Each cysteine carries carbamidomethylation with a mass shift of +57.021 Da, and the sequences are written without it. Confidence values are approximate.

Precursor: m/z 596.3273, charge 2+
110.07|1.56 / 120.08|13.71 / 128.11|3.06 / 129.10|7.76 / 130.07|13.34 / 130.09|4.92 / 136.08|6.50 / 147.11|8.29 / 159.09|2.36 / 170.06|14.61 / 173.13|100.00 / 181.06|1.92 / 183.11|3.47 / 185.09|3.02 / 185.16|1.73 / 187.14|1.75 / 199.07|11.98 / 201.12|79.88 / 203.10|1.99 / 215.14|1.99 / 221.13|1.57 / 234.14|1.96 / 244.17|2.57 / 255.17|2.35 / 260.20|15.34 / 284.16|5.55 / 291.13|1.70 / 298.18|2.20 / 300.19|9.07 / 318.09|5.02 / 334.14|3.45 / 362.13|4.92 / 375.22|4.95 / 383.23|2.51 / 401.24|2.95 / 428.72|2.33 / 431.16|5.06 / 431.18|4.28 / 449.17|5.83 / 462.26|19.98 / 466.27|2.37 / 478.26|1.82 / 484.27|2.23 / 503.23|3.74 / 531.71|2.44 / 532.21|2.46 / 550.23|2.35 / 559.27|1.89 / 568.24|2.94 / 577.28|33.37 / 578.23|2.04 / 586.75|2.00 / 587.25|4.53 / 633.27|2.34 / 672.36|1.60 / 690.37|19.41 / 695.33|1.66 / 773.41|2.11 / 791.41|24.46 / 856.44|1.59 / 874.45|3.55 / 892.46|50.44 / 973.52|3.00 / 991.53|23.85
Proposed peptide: SLVTTLN[Deamidated]SDLK (high, 99%)
Modifications: deamidation on N7 | Chemical formula: C51H90N12O20 | Calculated monoisotopic mass: 1190.6394 Da | Precursor mass error: +0.5 ppm | Explained intensity: 76% | Bond coverage: 9 of 10 | Source protein: Apolipoprotein B-100 (APOB, P04114) | Species: Homo sapiens
Peak identities:
ion	m/z
a2	173.13
b2	201.12
y8	892.46
y5	577.28
y7	791.41
y9	991.53
y4	462.26
y6	690.37
y2	260.20
b3	300.19
y1	147.11
y1-H2O	129.10
int(N[Deamidated]SD)	318.09
y3	375.22
y1-NH3	130.09
int(LN[Deamidated]SD)	431.18
y8-H2O	874.45
b2-H2O	183.11
int(TT-H2O)	185.09
y9-H2O	973.52
b4	401.24
b4-H2O	383.23
b5-H2O	484.27
y7-H2O	773.41
int(TT)	203.10
int(TL)	215.14
y5-H2O	559.27
int(TL-CO)	187.14
y6-H2O	672.36

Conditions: Sample from Homo sapiens. Recorded for this sample: extract: depleted plasma, basic reversed-phase peptide fraction; fraction: 6. Method used for fragmentation: HCD.